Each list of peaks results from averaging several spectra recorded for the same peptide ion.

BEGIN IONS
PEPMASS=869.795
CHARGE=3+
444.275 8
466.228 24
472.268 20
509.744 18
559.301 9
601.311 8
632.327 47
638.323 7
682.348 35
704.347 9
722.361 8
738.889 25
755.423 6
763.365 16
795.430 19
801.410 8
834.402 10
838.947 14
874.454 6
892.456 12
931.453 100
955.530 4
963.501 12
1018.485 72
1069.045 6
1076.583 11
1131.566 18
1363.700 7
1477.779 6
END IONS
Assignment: STLGLSYGLAISEALISPAMPSTTAR 99%
Bond coverage: 13 of 25
Explained peaks: 931.45: y9, 1018.49: y10, 632.33: y6, 466.23: y9++, 472.27: b5, 1131.57: y11, 509.74: y10++, 763.37: y7, 963.50: b10, 892.46: b9, 1076.58: b11, 834.40: y8, 559.30: b6, 704.35: b7-H2O, 444.28: a5, 722.36: b7, 1363.70: b14, 874.45: b9-H2O

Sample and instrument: This one is from Zea mays. MS/MS fragmentation: CID.